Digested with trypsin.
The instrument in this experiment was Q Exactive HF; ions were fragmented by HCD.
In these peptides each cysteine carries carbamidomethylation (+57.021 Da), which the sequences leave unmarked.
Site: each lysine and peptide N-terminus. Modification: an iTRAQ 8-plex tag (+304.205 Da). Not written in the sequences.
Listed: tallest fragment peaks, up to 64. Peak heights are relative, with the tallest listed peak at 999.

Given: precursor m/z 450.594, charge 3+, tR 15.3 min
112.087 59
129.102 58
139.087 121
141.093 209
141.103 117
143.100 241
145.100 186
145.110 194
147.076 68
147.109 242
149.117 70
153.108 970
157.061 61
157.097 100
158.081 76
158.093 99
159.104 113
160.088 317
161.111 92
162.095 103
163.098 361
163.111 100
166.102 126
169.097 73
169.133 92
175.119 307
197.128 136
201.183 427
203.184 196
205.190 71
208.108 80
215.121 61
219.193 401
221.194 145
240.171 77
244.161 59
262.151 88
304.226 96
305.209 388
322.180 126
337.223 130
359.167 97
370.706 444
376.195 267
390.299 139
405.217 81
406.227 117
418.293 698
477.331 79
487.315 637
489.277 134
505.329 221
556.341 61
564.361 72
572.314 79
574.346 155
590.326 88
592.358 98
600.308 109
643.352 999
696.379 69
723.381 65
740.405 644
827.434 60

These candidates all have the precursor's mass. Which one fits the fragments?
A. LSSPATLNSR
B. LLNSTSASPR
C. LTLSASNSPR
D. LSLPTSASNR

Candidate A, LSSPATLNSR.

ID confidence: 99%
Matched peaks: 112.09 -> R-NH3 immonium | 141.10 -> internal PA-CO | 158.09 -> y_1-NH3 | 169.10 -> internal PA | 175.12 -> y_1 | 262.15 -> y_2 | 322.18 -> y_6-H2O++ | 359.17 -> y_3-NH3 | 370.71 -> y_7-H2O++ | 376.20 -> y_3 | 390.30 -> a_1 | 418.29 -> b_1 | 477.33 -> a_2 | 487.32 -> b_2-H2O | 489.28 -> y_4 | 505.33 -> b_2 | 564.36 -> a_3 | 572.31 -> y_5-H2O | 574.35 -> b_3-H2O | 590.33 -> y_5 | 592.36 -> b_3 | 643.35 -> y_6-H2O | 740.41 -> y_7-H2O | 827.43 -> y_8-H2O